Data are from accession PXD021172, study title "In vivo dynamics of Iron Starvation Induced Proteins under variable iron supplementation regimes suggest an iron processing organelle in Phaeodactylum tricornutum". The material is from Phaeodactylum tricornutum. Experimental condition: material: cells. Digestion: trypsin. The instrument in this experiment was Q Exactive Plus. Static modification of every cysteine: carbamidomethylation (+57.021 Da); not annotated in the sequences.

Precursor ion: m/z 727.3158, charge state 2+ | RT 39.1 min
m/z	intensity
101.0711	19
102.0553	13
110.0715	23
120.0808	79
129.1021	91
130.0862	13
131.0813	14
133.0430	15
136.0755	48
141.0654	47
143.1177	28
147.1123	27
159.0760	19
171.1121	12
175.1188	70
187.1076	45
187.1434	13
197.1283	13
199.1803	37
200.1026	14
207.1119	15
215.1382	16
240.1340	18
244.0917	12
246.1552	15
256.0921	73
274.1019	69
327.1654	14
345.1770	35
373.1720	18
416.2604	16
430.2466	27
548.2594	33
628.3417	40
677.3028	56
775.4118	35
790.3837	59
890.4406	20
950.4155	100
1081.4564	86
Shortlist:
1) GTDVMCIECNVR, 0.99
Modifications: only the fixed ones
Calculated monoisotopic mass: 1452.6160 Da
Precursor mass error: +0.8 ppm
Matched intensity: 51%
Protein match: Carbamoyl phosphate synthase arginine-specific large chain (PHATRDRAFT_24195, B7GEG8)
Protein's organism: Phaeodactylum tricornutum
Observed mass: 1452.617 Da
Residues the ladder does not order: G1-T2, C9-V11
Fragment assignments: 950.4155 (y7) | 1081.4564 (y8) | 256.0921 (b3-H2O) | 175.1188 (y1) | 274.1019 (b3) | 790.3837 (y6) | 677.3028 (y5) | 141.0654 (b2-H2O) | 345.1770 (a4) | 548.2594 (y4) | 159.0760 (b2) | 373.1720 (b4) | 133.0430 (imm(C(cam))) | 131.0813 (a2) | 102.0553 (imm(E))